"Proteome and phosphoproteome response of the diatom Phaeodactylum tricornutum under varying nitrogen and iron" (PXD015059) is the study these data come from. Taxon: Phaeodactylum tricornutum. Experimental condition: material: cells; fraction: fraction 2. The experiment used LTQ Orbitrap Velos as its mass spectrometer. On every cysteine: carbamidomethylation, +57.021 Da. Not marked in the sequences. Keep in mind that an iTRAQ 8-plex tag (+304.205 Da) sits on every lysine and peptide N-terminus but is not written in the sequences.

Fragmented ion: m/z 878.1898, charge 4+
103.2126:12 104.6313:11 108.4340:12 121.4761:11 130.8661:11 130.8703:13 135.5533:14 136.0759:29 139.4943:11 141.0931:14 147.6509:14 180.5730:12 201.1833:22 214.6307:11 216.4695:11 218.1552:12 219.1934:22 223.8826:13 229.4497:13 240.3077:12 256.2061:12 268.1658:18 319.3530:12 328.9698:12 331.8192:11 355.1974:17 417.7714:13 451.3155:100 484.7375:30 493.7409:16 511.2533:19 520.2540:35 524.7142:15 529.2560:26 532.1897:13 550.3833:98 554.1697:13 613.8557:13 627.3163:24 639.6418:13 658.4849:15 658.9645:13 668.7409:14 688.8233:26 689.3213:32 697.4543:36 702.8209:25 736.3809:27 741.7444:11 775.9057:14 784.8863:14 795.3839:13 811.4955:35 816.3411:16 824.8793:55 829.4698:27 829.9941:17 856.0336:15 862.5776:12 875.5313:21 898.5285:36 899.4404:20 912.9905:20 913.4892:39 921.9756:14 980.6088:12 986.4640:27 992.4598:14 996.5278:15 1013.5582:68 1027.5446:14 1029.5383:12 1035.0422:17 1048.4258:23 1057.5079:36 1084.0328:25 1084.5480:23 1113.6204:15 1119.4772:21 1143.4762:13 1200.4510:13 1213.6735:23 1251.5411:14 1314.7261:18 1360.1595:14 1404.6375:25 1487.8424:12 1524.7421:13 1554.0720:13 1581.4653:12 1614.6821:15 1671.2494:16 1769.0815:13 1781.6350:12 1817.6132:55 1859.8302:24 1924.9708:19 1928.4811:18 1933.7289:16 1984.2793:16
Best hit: no peptide assigned